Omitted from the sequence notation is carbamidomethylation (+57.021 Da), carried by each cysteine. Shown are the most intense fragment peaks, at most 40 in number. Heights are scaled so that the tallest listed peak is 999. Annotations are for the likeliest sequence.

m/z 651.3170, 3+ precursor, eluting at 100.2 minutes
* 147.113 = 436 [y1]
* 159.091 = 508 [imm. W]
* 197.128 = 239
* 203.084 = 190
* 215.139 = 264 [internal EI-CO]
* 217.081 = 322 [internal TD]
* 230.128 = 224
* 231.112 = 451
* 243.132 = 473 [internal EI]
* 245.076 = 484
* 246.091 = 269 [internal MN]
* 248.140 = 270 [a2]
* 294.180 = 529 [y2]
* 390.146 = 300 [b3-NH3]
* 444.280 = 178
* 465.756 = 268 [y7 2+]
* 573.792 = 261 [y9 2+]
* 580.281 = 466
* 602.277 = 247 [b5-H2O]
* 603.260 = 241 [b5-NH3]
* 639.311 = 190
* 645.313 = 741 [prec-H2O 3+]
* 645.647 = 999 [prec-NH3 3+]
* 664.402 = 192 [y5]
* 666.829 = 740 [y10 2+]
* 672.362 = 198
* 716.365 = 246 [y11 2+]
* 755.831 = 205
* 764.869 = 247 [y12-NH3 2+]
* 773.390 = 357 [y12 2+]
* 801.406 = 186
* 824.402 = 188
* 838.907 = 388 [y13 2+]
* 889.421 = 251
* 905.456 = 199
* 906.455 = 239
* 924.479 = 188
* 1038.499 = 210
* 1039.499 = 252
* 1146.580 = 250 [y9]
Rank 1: QFMNVWTDHEKEIFK
Estimated confidence: firm
Formula: C90H130N22O25S; Calculated mass: 1950.9298 Da; Precursor mass error: -0.3 ppm; Cleavages seen: 9 of 14; Protein match: Nuclear receptor corepressor 1 (NCOR1, O75376); Position in protein: 435-449

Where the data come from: Biological source: Homo sapiens. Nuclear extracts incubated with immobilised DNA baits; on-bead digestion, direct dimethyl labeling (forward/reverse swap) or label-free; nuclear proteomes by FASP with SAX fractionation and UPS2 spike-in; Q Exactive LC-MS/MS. Conditions of this sample: strain: K562; treatment: none (nuclear proteome); extract: nuclear extract, FASP digest; method: label-free, SAX fractionation; fraction: SAX pH 4. The proteins were cleaved with trypsin. Tandem mass spectra were obtained by HCD.